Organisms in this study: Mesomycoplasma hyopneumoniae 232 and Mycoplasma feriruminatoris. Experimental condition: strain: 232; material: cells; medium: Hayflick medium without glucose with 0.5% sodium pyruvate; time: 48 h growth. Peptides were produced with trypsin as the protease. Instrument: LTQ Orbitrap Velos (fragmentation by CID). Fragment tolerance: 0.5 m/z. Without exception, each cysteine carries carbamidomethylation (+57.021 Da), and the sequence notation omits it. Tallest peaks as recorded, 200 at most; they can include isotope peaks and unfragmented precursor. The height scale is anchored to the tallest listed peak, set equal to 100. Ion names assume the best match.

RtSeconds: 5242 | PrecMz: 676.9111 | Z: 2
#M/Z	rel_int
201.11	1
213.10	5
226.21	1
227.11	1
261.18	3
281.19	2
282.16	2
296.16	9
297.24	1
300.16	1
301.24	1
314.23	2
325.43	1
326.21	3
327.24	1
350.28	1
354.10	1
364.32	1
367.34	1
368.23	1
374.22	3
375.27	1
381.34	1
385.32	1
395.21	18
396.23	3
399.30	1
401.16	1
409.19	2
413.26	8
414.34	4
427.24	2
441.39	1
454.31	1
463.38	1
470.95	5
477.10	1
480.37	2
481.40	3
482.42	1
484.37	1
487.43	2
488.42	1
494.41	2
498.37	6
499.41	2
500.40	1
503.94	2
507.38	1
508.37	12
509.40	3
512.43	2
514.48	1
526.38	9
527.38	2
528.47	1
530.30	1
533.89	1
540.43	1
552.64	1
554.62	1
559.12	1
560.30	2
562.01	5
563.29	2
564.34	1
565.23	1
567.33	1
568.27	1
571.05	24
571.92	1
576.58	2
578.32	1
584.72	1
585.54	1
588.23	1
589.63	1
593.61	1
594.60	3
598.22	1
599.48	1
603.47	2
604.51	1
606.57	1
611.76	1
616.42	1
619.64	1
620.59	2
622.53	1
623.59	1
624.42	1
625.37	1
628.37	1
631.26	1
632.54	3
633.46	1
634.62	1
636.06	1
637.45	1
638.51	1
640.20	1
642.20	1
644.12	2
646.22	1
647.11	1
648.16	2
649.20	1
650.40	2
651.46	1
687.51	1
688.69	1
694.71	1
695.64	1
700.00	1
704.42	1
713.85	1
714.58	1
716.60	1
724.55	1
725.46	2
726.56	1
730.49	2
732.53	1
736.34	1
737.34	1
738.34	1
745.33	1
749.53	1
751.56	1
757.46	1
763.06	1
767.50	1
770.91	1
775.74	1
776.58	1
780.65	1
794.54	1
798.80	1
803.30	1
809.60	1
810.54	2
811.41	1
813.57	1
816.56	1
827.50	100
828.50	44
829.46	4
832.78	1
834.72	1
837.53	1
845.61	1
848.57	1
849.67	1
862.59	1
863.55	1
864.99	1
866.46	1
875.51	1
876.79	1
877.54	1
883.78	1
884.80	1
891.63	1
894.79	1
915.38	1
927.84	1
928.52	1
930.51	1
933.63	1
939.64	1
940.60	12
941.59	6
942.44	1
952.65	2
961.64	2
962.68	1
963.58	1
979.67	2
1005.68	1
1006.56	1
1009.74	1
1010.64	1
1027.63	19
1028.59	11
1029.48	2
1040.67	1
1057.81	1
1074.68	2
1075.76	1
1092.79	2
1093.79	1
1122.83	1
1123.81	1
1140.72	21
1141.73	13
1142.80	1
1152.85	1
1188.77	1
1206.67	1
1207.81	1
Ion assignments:
* 261.18 = y_2
* 374.22 = y_3
* 730.49 = y_6
* 827.50 = y_7
* 940.60 = y_8
* 470.95 = y_8(2+)
* 1027.63 = y_9
* 1140.72 = y_10
* 571.05 = y_10(2+)
* 620.59 = y_11(2+)
* 213.10 = b_2
* 326.21 = b_3
* 413.26 = b_4
* 526.38 = b_5
* 810.54 = y_7-NH3
* 562.01 = y_10-H2O(2+)
* 395.21 = b_4-H2O
* 508.37 = b_5-H2O
* 498.37 = a_5
* 375.27 = y_3 iso1
* 527.38 = b_5 iso1
* 811.41 = y_7-NH3 iso1
* 828.50 = y_7 iso1
* 941.59 = y_8 iso1
* 1028.59 = y_9 iso1
* 1141.73 = y_10 iso1
ID: LVLSLPNELINK (0.99)
Formula: C62H109N15O18
Calculated monoisotopic mass: 1351.8075 Da
Mass error: +0.1 ppm
Source protein: Magnesium transporter MgtE (mgtE, Q600H0)
Location: 73-84
Order not shown by the fragments: N7-L9, N11-K12